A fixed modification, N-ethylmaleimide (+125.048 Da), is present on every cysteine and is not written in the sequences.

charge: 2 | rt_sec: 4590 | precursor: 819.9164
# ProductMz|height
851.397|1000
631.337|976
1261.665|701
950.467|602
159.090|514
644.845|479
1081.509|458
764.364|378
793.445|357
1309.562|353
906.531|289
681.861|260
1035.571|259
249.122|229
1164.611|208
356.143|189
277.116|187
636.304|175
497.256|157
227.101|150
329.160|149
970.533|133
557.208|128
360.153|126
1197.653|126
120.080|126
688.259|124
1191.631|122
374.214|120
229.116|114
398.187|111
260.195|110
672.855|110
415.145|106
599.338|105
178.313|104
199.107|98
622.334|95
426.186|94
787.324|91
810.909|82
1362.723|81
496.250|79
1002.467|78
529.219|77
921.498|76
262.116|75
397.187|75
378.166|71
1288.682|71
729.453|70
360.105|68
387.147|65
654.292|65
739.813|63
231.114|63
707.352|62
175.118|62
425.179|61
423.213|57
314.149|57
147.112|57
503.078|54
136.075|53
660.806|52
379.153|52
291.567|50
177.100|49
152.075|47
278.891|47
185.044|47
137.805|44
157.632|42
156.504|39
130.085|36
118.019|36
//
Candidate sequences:
1. EFTPEEISSM[+15.9949]VLLK (confidence 99%)
Modifications: oxidation on M10
Calculated monoisotopic mass: 1637.8222 Da
Mass error: -2.4 ppm
Backbone bonds with an ion: 8 of 13
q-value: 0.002
Observed mass: 1637.818 Da
Residues whose order the peaks leave open: E1-F2, S8-L12
Assigned peaks: 631.337 y11^2 | 1261.665 y11 | 793.445 y7 | 906.531 y8 | 681.861 y12^2 | 1035.571 y9 | 249.122 a2 | 1164.611 y10 | 356.143 internal PEE | 277.116 b2 | 360.153 b3-H2O | 120.080 Imm-F | 260.195 y2 | 672.855 y12-H2O^2 | 599.338 y11-CH4SO^2 | 622.334 y11-H2O^2 | 810.909 precursor-H2O^2 | 1362.723 y12 | 378.166 b3 | 147.112 y1 | 130.085 y1-NH3
Probable co-eluting peptide: AAWCMVSGAFDQAR (2+), giving 175.118 y1 | 329.160 b3 | 374.214 y3 | 636.304 y5 | 688.259 b5 | 764.364 y7 | 787.324 b6 | 851.397 y8 | 950.467 y9 | 1081.509 y10 | 1309.562 y11

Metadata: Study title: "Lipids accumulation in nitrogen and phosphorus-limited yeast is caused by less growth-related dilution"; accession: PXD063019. Organisms in this study: Yarrowia lipolytica and Rhodotorula toruloides. Recorded for this sample: strain: IFO0880; material: cells; method: label-free data-dependent acquisition, Orbitrap Fusion Lumos. The proteins underwent trypsin digestion. The experiment used HCD for fragmentation.